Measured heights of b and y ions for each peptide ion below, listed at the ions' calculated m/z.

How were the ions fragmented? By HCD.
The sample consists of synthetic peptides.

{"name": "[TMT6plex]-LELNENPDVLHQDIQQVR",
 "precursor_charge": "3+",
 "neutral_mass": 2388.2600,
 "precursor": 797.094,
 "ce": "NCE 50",
 "mz": [1154.5891,1136.6171,1023.5330,942.5094,886.4741,828.4664,758.4155,699.4238,643.3886,585.3809,530.3045,472.2969,402.2459,343.2543,274.1874,175.1190],
 "intensity": [2,1,3,7,6,15,6,38,19,34,3,100,4,46,5,31],
 "label": ["b8","y9","y8","b6","y7","b5","y6","b4","y5","b3","y4","b2","y3","b1","y2","y1"]}

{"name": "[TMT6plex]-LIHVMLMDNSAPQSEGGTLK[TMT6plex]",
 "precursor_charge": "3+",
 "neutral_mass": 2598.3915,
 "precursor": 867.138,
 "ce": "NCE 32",
 "mz": [1454.7697,1383.7325,1296.7006,1216.6735,1182.6576,1145.6364,1067.6307,1048.5836,936.5902,920.5250,840.4442,833.4930,823.5062,776.4149,727.8885,704.4504,692.4656,692.3699,648.8539,647.4290,608.8404,593.3973,591.8325,590.4075,573.3218,534.3190,524.7955,489.3598,468.7987,456.3383,412.2567,376.2757,346.7365,343.2543,297.2023],
 "intensity": [13,7,6,6,11,83,8,10,21,66,3,27,26,2,11,70,28,26,35,20,9,31,45,16,100,8,2,22,54,14,46,37,31,5,10],
 "label": ["b11","b10","b9","y10","b8","y9","b7","y8","b6","y7","b13^2+","y6","b5","b12^2+","b11^2+","y5","b4","b10^2+","b9^2+","y4","y10^2+","b3","b8^2+","y3","y9^2+","b7^2+","y8^2+","y2","b6^2+","b2","b5^2+","y1","b4^2+","b1","b3^2+"]}

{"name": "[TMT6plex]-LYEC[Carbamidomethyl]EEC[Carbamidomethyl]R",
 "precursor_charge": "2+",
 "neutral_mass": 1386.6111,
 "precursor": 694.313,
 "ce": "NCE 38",
 "mz": [1053.4761,1045.3713,924.4334,882.3080,795.3909,753.2654,635.3602,593.2348,506.3176,464.1922,343.2543,335.1496,175.1190],
 "intensity": [32,37,36,13,22,29,47,6,30,28,62,100,46],
 "label": ["b6","y7","b5","y6","b4","y5","b3","y4","b2","y3","b1","y2","y1"]}

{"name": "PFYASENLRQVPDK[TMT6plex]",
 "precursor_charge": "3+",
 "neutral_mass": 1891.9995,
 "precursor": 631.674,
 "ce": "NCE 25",
 "mz": [1305.6586,898.4807,824.9464,815.4824,743.4148,707.8962,664.3802,653.3329,603.7988,599.8589,588.3555,566.2609,542.8375,539.7695,491.3027,486.2954,479.2289,408.1918,376.2757,294.6814,245.1284],
 "intensity": [2,31,100,2,40,28,6,19,15,9,34,1,2,2,1,2,5,12,8,6,30],
 "label": ["b11","y13^2+","y12^2+","y5","y11^2+","y10^2+","y9^2+","b11^2+","b10^2+","y8^2+","y3","b5","y7^2+","b9^2+","y2","y6^2+","b4","b3","y1","y3^2+","b2"]}

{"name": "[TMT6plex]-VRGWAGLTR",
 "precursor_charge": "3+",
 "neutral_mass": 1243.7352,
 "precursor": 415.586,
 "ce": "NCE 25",
 "mz": [969.5831,856.4991,760.4100,703.3886,535.8190,517.3093,485.2952,446.2722,428.7532,400.2425,389.2507,364.7239,329.2386,276.1666,271.6842,243.1735,175.1190],
 "intensity": [4,4,25,15,100,59,82,100,32,9,11,6,5,11,14,35,68],
 "label": ["b7","b6","y7","y6","b8^2+","y5","b7^2+","y4","b6^2+","b5^2+","y3","b4^2+","b1","y2","b3^2+","b2^2+","y1"]}

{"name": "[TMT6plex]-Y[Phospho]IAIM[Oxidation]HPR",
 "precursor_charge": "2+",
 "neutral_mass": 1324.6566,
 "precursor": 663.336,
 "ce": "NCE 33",
 "mz": [1054.4994,917.4405,770.4051,740.3872,657.3210,586.2839,556.2661,473.1999,409.2306,272.1717,175.1190],
 "intensity": [19,21,56,16,33,38,20,37,53,100,46],
 "label": ["b6","b5","b4","y6","b3","b2","y4","b1","y3","y2","y1"]}

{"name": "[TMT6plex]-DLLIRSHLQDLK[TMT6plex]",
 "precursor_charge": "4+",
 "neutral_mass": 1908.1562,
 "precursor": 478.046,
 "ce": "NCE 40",
 "mz": [1064.6414,927.5825,840.5505,732.4453,710.9091,684.4493,653.3956,604.3867,589.3664,571.3653,532.8243,489.3598,474.2752,464.2949,458.2812,420.7789,376.2757,345.1971,245.1835],
 "intensity": [2,6,2,9,7,10,4,39,12,23,83,46,2,18,27,23,100,33,1],
 "label": ["b7","b6","b5","y4","b10^2+","b4","b9^2+","y3","b8^2+","b3","b7^2+","y2","b10^3+","b6^2+","b2","b5^2+","y1","b1","y2^2+"]}

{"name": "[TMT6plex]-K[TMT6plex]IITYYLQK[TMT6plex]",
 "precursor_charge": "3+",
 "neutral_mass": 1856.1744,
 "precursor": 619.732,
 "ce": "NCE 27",
 "mz": [1044.5928,943.5450,780.4817,741.4603,677.4310,620.8889,617.4184,539.3572,504.3343,457.8256,407.3018,390.7445,376.2757,350.7597,252.6708],
 "intensity": [17,11,25,20,69,100,51,54,52,38,61,5,27,16,4],
 "label": ["y6","y5","y4","b8^2+","b7^2+","b6^2+","y3","b5^2+","y2","b4^2+","b3^2+","y4^2+","y1","b2^2+","y2^2+"]}

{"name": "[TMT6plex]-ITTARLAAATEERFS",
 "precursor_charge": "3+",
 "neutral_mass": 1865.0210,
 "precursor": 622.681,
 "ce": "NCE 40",
 "mz": [1094.5476,981.4636,910.4265,839.3893,768.3522,762.3943,729.4117,711.8704,667.3046,664.8904,661.3466,616.3867,600.3691,549.8453,545.3496,538.2620,514.3267,478.8082,444.3019,443.2896,409.2194,386.7476,343.2543,253.1183,106.0499],
 "intensity": [26,44,54,48,40,34,56,8,25,90,5,41,48,29,62,100,24,20,28,5,47,75,55,31,9],
 "label": ["y10","y9","y8","y7","y6","y14^2+","b12^2+","y13^2+","y5","b11^2+","y12^2+","b4","b10^2+","b9^2+","b3","y4","b8^2+","b7^2+","b2","b6^2+","y3","b5^2+","b1","y2","y1"]}

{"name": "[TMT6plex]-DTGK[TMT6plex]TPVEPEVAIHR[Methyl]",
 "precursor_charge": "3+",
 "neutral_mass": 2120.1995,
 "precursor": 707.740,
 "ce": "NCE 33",
 "mz": [1286.7356,1261.6899,1160.6422,967.0434,964.5211,961.5718,898.5139,889.0121,841.9719,838.4883,835.4785,806.4534,756.9191,738.4257,692.3978,643.8715,609.3831,579.3502,510.3147,481.2896,446.2448,430.7657,418.2429,345.1971,189.1346],
 "intensity": [5,4,19,12,14,4,24,16,37,6,49,17,22,4,7,100,9,42,6,43,4,11,6,13,51],
 "label": ["b8","y11","y10","b14^2+","y8","b5","b13^2+","y14^2+","b12^2+","y13^2+","y7","b11^2+","b10^2+","y6","b9^2+","b8^2+","y5","b7^2+","y4","b5^2+","b2","b4^2+","y7^2+","b1","y1"]}

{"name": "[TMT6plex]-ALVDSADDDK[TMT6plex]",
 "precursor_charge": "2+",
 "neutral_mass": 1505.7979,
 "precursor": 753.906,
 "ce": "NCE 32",
 "mz": [1206.6051,1131.5367,1093.5211,1016.5098,994.4526,901.4828,879.4257,792.3937,786.4559,721.3566,715.4188,628.3867,606.3297,513.3598,491.3027,414.2914,376.2757,301.2073],
 "intensity": [21,45,28,32,37,30,67,11,9,14,13,95,42,42,56,59,100,53],
 "label": ["y9","b9","y8","b8","y7","b7","y6","y5","b6","y4","b5","b4","y3","b3","y2","b2","y1","b1"]}

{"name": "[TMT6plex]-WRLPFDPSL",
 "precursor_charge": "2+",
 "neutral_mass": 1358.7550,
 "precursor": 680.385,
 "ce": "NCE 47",
 "mz": [1044.5828,929.5558,685.4347,572.3506,522.7950,465.2816,431.2137,416.2495,391.7474,316.1867,219.1339,132.1019],
 "intensity": [17,8,6,39,100,19,6,58,22,36,42,11],
 "label": ["b6","b5","b3","b2","b6^2+","b5^2+","y4","b1","b4^2+","y3","y2","y1"]}

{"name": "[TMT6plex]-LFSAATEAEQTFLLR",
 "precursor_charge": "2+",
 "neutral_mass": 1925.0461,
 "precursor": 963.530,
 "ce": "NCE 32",
 "mz": [1583.8064,1525.7736,1436.7380,1378.7052,1349.7059,1278.6688,1207.6317,1149.5989,1106.5841,1020.5563,977.5414,949.5192,906.5043,820.4766,777.4617,719.4290,649.4032,648.3918,639.8381,577.3547,548.3555,490.3227,401.2871,343.2543,288.2030,175.1190],
 "intensity": [16,2,16,3,11,18,16,14,9,12,29,25,5,15,24,33,14,32,1,35,8,53,8,100,6,37],
 "label": ["y14","b12","y13","b11","y12","y11","y10","b9","y9","b8","y8","b7","y7","b6","y6","b5","y5","b4","y11^2+","b3","y4","b2","y3","b1","y2","y1"]}

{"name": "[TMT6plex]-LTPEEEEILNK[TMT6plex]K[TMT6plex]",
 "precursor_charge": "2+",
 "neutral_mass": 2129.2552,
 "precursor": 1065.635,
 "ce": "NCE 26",
 "mz": [1686.9678,1331.8298,1283.6932,1202.7872,1170.6091,1073.7446,960.6606,928.4825,894.5114,878.0007,847.5765,843.9875,799.4399,733.5336,670.3973,444.3019,376.2757,343.2543],
 "intensity": [10,7,8,10,9,13,18,8,36,19,20,35,15,10,13,100,22,47],
 "label": ["y10","y7","b9","y6","b8","y5","y4","b6","y11^2+","b11^2+","y3","y10^2+","b5","y2","b4","b2","y1","b1"]}